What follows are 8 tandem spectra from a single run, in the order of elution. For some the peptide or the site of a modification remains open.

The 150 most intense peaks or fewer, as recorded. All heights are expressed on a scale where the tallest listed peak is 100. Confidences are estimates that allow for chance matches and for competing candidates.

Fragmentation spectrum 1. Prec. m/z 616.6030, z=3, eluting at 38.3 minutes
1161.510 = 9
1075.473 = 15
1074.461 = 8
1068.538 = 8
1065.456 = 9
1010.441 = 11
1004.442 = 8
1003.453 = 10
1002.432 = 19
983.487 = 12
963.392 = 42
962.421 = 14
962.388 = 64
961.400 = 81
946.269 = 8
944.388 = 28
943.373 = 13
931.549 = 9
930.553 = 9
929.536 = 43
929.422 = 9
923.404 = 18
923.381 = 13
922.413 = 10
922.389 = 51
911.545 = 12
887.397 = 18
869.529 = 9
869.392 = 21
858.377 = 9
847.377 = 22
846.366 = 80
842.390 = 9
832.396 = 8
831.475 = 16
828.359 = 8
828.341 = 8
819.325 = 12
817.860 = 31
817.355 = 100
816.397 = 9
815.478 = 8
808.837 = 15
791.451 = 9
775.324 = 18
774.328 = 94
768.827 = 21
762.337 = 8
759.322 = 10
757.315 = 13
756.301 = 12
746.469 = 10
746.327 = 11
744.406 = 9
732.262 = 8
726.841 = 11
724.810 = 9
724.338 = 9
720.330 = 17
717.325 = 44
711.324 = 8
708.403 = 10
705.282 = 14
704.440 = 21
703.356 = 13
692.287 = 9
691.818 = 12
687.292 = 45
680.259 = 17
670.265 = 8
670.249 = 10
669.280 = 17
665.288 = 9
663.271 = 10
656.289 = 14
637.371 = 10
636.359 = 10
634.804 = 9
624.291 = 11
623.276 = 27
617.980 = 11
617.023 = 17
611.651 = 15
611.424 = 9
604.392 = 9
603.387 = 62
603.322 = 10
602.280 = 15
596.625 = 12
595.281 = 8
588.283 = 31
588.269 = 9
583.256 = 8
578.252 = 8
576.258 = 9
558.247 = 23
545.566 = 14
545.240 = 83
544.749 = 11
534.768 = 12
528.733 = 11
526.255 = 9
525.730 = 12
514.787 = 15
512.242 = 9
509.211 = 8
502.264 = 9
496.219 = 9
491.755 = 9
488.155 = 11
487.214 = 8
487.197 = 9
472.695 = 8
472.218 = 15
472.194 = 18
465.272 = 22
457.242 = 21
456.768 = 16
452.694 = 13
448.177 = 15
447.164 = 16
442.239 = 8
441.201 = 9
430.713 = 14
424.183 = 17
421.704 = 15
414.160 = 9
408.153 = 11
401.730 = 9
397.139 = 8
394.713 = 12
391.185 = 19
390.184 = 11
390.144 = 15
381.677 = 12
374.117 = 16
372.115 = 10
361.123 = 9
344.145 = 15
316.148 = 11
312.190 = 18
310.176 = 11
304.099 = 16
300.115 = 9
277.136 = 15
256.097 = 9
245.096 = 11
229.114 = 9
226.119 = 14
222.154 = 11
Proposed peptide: AKDQN[Deamidated]ESLDEEMFYK (prob. 0.80) / AKDQ[Deamidated]NESLDEEMFYK (prob. 0.10)
Protein match: Fermitin family homolog 2 (FERMT2, Q96AC1)
Peak annotations for the leading candidate:
ion	m/z
y2	310.176
internal-SLD	316.148
b6^2	344.145
internal-DEE	374.117
y3	457.242
y7-H2O^2	472.194
y7-H2O^2 13C	472.695
internal-KDQN[Deamidated]	487.214
y8-H2O^2	528.733
b5	558.247
y4	588.283
b6-H2O	669.280
b6-NH3	670.265
b6	687.292
y5	717.325
a7	746.327
b7-H2O	756.301
b7	774.328
b7 13C	775.324
y6-H2O	828.359
y6	846.366
b8-H2O	869.392
b8	887.397
y7-H2O	943.373
y7	961.400
b9	1002.432
y8	1074.461
y9	1161.510

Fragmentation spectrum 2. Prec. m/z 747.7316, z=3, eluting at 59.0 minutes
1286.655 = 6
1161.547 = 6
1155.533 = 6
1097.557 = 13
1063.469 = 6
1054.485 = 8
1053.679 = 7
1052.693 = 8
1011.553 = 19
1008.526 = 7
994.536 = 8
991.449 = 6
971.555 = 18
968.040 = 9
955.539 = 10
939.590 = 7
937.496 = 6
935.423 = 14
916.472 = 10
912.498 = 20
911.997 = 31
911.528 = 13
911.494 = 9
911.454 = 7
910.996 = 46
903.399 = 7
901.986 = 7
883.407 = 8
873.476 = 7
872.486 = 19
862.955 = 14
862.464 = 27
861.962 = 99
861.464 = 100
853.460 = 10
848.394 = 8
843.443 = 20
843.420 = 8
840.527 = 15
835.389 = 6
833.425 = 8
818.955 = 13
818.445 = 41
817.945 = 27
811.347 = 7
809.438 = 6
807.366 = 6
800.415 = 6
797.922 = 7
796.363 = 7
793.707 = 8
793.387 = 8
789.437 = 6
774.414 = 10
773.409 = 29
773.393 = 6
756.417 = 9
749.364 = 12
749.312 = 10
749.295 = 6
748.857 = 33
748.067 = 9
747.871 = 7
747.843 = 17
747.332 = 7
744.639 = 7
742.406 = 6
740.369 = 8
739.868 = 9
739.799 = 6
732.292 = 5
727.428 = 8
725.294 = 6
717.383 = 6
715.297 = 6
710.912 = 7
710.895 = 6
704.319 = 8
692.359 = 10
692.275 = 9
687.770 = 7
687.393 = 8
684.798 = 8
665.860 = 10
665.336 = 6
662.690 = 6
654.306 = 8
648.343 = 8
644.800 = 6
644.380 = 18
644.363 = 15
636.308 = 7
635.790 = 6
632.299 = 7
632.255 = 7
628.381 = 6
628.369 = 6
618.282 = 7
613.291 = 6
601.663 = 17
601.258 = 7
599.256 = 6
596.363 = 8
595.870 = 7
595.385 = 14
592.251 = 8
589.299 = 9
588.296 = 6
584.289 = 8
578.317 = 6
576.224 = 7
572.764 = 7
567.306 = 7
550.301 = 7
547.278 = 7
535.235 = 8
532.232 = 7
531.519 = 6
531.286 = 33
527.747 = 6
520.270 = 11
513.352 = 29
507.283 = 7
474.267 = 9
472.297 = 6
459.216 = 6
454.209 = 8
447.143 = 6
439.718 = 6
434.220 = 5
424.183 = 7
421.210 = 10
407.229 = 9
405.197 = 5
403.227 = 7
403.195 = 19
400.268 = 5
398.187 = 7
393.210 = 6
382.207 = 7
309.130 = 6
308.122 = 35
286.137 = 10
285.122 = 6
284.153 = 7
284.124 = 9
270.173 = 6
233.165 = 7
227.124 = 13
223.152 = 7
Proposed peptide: GYSLVSGGTDN[Deamidated]HLVLVDLRPK (prob. 0.90)
Mods: deamidation on N11
Formula: C99H161N27O32
Protein match: Serine hydroxymethyltransferase, mitochondrial (SHMT2, P34897)
Peak annotations:
ion	m/z
b3	308.122
a4	393.210
y3	400.268
b4-H2O	403.195
b4	421.210
y4	513.352
b5	520.270
b6-H2O	589.299
y10^2	595.385
y5	628.381
y11-NH3^2	644.380
y14^2	789.437
y15-NH3^2	809.438
y15^2	817.945
y15^2 13C	818.445
y7	840.527
y16^2	861.464
y16^2 13C	861.962
y16^2 13C2	862.464
y17-H2O^2	901.986
y17^2	910.996
y17^2 13C	911.494
y8	939.590
y9	1052.693

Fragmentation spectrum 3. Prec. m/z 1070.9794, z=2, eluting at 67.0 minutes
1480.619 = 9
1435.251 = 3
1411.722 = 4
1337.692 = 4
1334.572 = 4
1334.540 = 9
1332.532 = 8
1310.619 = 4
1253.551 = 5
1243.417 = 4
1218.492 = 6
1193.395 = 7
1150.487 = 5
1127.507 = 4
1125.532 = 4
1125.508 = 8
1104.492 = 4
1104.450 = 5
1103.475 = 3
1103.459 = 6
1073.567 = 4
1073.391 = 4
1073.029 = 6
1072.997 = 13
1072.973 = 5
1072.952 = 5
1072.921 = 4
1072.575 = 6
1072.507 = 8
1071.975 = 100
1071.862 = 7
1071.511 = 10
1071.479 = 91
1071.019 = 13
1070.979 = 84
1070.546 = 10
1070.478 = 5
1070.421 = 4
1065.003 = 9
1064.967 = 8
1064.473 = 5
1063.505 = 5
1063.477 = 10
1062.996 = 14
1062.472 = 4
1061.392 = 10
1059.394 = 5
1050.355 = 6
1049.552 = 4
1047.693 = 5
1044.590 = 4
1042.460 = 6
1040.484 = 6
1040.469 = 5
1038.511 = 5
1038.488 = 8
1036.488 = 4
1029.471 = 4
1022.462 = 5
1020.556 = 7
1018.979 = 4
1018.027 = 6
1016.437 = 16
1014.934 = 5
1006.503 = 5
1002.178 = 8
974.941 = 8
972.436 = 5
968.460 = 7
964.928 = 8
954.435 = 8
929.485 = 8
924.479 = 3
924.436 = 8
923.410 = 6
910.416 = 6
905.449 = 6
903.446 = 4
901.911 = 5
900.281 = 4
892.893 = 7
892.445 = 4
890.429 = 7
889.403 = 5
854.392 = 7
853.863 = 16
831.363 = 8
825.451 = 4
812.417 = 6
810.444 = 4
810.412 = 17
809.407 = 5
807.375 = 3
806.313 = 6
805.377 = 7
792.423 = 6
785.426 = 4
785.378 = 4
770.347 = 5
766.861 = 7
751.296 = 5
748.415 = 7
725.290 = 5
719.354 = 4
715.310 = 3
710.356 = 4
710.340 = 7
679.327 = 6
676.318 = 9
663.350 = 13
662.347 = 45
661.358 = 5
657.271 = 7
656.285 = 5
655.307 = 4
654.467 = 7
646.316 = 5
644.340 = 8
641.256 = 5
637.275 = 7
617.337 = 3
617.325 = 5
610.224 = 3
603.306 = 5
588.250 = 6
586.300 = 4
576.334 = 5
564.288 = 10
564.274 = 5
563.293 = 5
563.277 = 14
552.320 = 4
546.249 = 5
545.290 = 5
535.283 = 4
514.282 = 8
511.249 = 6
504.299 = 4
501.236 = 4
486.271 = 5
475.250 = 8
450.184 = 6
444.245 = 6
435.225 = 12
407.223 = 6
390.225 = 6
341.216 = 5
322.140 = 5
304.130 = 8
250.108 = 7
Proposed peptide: SSFLQVFNN[Deamidated]SPDESSYYR (prob. 0.55)
Peak annotations:
ion	m/z
b3-H2O	304.130
b3	322.140
internal-LQV	341.216
b4	435.225
y3	501.236
a5	535.283
b5-NH3	546.249
b5	563.277
b6-H2O	644.340
b6	662.347
b6 13C	663.350
b7	809.407
y14^2	853.863
y15-NH3^2	901.911
b8-H2O	905.449
y15^2	910.416
y16-H2O^2	974.941
y8	1016.437
b9	1038.488
prec-NH3^2	1062.472
prec^2	1070.979
prec^2 13C	1071.479
prec^2 13C2	1071.975
y9	1103.459
b10	1125.508
y10	1218.492
y11	1332.532

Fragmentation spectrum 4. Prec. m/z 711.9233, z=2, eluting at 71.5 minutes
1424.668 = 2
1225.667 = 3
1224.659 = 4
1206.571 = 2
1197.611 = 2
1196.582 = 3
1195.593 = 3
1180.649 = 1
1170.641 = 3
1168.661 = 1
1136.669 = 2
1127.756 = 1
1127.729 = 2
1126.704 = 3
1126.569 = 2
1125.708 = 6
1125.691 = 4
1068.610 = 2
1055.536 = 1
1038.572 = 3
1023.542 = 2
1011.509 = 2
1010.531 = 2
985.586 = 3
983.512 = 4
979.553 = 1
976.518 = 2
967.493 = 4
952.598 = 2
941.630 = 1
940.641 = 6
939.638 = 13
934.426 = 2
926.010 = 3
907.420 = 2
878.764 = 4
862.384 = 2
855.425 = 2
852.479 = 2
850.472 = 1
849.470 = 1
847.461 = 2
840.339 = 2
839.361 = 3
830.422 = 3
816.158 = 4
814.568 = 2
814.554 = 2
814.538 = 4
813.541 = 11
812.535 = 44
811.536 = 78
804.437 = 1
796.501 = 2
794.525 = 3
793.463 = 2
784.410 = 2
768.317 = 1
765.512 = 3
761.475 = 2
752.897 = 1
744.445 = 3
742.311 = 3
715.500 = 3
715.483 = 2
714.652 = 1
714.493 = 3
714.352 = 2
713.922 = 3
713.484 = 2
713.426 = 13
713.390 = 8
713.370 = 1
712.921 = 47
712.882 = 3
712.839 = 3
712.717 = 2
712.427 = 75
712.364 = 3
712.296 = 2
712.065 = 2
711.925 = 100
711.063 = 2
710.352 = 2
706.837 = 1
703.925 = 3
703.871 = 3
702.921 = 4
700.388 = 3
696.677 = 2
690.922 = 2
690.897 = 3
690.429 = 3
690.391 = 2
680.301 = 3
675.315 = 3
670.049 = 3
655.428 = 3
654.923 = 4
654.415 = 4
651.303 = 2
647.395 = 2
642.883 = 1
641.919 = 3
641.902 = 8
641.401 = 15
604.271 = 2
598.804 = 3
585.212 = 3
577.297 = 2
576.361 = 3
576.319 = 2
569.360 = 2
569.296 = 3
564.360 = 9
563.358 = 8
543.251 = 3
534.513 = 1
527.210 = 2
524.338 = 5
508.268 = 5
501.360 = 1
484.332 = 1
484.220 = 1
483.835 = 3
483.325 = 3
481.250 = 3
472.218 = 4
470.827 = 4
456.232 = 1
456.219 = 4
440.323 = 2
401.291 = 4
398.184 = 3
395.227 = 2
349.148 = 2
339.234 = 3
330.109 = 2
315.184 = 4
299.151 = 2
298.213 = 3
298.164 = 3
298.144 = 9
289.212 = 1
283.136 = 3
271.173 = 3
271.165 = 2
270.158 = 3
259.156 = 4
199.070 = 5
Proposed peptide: [Delta:H(2)C(2)]-DGVWKPTLVILR (prob. 0.80)
Peak annotations:
ion	m/z
b2	199.070
y2-NH3	271.173
y3	401.291
a4	456.219
y4-NH3	483.325
b4	484.220
y4-NH3 13C	484.332
internal-PTLVI	524.338
y9^2	563.358
y11^2	641.401
y11^2 13C	641.902
prec-H2O^2	702.921
prec^2	711.925
y6	714.493
y7	811.536
y7 13C	812.535
y7 13C2	813.541
y7 13C3	814.538
y8	939.638
y8 13C	940.641
y9	1125.708
y9 13C	1126.704

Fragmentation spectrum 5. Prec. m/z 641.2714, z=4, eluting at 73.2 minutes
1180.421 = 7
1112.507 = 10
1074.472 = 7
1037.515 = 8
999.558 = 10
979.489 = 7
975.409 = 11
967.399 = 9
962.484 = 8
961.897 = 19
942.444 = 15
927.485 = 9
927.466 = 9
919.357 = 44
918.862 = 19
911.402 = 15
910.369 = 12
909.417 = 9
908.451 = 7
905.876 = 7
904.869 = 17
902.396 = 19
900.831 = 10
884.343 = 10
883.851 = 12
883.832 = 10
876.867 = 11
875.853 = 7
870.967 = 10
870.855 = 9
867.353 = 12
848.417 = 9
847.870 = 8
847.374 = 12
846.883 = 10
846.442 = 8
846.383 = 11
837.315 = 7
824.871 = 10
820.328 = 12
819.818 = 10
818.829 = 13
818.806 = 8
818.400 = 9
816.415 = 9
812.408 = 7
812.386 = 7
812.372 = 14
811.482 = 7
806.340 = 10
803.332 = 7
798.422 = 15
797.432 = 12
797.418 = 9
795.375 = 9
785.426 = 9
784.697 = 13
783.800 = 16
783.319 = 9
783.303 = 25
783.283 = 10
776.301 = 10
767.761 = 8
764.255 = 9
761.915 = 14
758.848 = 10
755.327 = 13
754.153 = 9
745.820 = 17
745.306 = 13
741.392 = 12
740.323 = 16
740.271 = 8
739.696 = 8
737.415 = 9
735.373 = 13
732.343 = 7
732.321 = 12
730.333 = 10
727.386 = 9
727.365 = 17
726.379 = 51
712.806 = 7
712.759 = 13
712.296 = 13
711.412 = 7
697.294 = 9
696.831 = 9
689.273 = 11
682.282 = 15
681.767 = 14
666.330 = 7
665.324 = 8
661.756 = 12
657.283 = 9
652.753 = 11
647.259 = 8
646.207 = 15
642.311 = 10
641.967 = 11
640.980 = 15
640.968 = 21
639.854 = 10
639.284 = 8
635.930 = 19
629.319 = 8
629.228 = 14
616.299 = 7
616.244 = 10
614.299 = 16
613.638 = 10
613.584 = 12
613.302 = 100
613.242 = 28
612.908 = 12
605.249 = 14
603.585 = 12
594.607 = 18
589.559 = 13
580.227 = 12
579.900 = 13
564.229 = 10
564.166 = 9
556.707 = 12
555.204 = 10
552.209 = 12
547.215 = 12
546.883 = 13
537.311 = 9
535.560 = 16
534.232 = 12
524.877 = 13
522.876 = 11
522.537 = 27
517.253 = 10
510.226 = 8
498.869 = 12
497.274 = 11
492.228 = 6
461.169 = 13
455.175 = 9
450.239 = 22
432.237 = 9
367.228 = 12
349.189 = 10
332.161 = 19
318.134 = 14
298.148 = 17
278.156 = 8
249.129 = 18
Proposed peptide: GSIHDFPGFDPNQDAEALYTAMK and a calcium ion in place of two protons (+37.947 Da), position not fixed by the fragments (prob. 0.40)
Peak annotations:
ion	m/z
y2	278.156
y5-H2O^2	298.148
y3-NH3	332.161
y3	349.189
y4	450.239
b5-H2O	492.228
b5	510.226
y5	613.302
b6-H2O	639.284
b12-H2O^2	652.753
b12^2	661.756
y6	726.379
y6 13C	727.386
b14^2	783.303
b14^2 13C	783.800
y7	797.418
b15^2	818.829
y15-H2O^2	867.353
y16^2	904.869
y8-H2O	908.451
b17^2	918.862
b18^2	975.409
y9-H2O	979.489
y10	1112.507

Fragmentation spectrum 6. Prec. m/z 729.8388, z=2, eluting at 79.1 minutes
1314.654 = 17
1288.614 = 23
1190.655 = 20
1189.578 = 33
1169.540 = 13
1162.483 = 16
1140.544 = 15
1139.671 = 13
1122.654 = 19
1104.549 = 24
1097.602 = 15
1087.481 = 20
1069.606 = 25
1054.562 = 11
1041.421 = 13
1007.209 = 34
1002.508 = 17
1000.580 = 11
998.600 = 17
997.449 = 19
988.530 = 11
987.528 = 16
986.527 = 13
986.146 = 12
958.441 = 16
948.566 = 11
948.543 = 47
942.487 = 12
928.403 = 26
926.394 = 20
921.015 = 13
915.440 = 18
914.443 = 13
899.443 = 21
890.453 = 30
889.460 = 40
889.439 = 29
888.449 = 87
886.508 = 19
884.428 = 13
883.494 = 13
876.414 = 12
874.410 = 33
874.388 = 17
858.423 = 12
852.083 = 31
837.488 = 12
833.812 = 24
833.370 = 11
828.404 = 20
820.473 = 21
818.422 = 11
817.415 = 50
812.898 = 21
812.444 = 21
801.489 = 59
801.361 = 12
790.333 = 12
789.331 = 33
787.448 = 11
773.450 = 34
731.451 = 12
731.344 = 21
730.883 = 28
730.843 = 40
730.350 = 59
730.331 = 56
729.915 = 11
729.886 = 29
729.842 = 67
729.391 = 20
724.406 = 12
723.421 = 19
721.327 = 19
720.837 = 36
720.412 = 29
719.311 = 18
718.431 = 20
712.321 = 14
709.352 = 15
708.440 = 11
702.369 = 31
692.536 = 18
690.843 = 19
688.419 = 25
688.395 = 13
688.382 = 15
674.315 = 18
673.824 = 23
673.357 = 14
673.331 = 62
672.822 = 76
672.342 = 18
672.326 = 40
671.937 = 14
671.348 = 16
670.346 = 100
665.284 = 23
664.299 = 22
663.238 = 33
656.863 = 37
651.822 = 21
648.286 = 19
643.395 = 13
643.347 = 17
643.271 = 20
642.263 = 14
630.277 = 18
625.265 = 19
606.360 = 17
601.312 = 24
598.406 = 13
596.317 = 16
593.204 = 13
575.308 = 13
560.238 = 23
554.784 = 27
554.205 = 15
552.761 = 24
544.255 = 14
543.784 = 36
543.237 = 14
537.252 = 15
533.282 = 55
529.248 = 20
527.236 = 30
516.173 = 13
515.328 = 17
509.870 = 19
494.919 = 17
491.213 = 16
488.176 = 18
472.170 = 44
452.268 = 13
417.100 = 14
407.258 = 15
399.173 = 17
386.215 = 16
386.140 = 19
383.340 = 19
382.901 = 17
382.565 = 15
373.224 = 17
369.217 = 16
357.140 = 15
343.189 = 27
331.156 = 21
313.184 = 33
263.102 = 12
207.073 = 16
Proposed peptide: DPGSDVAFHFNPR (prob. 0.99)
Mods: none
Formula: C65H91N19O20
Protein match: Galectin-4 (LGALS4, P56470)
Peak annotations:
ion	m/z
b4	357.140
y3	386.215
b5	472.170
y4	533.282
b7	642.263
y5	670.346
y5 13C	671.348
y12^2	672.326
prec-H2O^2	720.837
prec-NH3^2	721.327
prec^2	729.842
b8	789.331
b8 13C	790.333
y6	817.415
y6 13C	818.422
y7	888.449
y7 13C	889.460
b9	926.394
y8	987.528
y8 13C	988.530
y10	1189.578

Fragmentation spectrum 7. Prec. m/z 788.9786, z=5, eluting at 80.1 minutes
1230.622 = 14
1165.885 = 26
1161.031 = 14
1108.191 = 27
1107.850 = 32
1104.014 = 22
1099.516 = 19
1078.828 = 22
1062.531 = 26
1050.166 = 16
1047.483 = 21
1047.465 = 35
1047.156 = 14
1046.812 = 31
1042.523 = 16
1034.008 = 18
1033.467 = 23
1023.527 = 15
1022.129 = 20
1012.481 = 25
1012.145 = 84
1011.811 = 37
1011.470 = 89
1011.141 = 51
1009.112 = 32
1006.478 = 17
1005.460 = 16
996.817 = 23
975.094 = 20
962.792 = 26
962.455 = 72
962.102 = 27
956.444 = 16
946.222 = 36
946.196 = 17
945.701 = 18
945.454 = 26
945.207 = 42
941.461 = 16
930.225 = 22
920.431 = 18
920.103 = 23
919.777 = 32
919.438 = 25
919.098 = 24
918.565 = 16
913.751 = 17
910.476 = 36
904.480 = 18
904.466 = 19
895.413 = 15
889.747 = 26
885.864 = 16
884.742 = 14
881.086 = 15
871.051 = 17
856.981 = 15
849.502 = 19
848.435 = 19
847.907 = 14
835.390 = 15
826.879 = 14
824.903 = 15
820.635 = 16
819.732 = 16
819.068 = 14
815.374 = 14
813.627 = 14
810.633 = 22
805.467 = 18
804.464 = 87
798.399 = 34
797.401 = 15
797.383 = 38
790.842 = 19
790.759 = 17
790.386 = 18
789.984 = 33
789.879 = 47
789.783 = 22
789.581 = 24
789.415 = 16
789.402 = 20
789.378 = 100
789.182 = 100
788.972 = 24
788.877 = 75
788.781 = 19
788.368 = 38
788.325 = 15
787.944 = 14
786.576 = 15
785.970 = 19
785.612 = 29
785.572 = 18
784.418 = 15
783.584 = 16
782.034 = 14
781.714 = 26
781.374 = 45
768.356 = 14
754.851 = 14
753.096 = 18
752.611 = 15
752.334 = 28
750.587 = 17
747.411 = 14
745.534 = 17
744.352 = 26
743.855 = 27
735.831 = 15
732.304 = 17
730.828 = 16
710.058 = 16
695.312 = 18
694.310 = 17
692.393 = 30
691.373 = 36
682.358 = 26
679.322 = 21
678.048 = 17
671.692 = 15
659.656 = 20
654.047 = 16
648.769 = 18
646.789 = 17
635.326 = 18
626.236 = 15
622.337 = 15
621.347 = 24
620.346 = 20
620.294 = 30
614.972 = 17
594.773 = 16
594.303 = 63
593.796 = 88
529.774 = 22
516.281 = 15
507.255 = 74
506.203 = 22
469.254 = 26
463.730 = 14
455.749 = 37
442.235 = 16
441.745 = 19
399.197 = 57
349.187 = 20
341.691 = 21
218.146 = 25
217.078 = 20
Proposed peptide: YGVKPHDIFEANDLFENTNHTQVQSTLLALASMAK plus a calcium ion in place of two protons (+37.947 Da), site not determined (prob. 0.40)
Peak annotations:
ion	m/z
y2	218.146
b6^2	341.691
y3	349.187
b7^2	399.197
b8^2	455.749
y5	507.255
b10^2	593.796
b10^2 13C	594.303
y6	620.346
b6	682.358
y7	691.373
b13^2	743.855
b13^2 13C	744.352
y21^3	781.374
y21^3 13C	781.714
prec-NH3^5	785.572
b7	797.401
y8	804.464
y8 13C	805.467
y22^3	819.068
y24^3	895.413
b8	910.476
y25^3	919.098
y25^3 13C	919.438
y25^3 13C2	919.777
y25^3 13C3	920.103
y26^3	962.102
b25^3	975.094
y27^3	1011.141
y27^3 13C	1011.470
y27^3 13C2	1011.811
y27^3 13C3	1012.145
b29^3	1107.850
b29^3 13C	1108.191

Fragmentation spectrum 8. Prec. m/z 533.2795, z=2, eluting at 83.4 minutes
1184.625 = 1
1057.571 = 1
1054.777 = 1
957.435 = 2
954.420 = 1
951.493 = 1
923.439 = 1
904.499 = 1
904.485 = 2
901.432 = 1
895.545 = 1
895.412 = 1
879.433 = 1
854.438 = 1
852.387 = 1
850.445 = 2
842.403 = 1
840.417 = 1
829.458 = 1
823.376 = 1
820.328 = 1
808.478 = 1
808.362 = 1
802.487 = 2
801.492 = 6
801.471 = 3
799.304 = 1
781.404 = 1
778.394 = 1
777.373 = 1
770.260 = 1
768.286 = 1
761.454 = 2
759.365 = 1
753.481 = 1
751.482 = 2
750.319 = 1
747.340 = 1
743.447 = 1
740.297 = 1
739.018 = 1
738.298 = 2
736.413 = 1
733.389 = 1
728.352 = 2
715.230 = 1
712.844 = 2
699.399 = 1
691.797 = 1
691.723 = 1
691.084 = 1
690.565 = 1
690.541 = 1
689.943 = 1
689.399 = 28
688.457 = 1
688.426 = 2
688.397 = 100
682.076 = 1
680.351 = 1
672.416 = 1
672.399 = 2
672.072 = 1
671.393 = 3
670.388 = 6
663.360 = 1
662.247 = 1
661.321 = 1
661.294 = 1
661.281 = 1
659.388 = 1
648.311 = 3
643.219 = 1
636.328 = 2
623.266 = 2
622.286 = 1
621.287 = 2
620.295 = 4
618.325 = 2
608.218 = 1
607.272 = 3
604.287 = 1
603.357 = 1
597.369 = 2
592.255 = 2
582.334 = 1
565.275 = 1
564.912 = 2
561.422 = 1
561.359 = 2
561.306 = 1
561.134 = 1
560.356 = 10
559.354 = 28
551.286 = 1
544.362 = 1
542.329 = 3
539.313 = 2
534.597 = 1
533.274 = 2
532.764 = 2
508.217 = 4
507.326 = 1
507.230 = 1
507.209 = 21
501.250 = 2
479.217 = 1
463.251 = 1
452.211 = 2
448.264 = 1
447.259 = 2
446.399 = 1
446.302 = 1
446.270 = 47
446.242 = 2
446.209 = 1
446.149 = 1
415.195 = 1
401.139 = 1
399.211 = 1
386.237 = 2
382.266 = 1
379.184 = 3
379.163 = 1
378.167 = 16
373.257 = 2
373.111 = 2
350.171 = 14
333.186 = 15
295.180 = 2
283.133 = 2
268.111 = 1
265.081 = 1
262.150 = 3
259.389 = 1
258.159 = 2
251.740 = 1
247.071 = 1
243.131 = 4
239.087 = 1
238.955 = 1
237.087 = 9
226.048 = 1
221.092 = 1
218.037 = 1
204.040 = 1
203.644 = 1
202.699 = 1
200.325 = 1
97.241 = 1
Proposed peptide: C[Trioxidation]LIEILASR (prob. 0.85)
Mods: trioxidation on C1
Formula: C44H80N12O16S
Peak annotations:
ion	m/z
a2	237.087
internal-IE	243.131
b2-H2O	247.071
y2	262.150
b2	265.081
y3	333.186
a3	350.171
b3	378.167
y4	446.270
a4	479.217
b4	507.209
b4 13C	508.217
y5-NH3	542.329
y5	559.354
y5 13C	560.356
y5 13C2	561.359
b5	620.295
y6-H2O	670.388
y6-H2O 13C	671.393
y6-H2O 13C2	672.399
y6	688.397
y6 13C	689.399
y7	801.471

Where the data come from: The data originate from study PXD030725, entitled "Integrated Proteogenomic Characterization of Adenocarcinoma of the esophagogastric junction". Sample: Homo sapiens. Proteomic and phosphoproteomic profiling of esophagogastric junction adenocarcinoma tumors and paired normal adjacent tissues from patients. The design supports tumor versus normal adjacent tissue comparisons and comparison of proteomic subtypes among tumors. Experimental condition: material: esophagogastric junction tissue. Digestion of the proteins employed trypsin. Measurements were performed with autoflex as the instrument.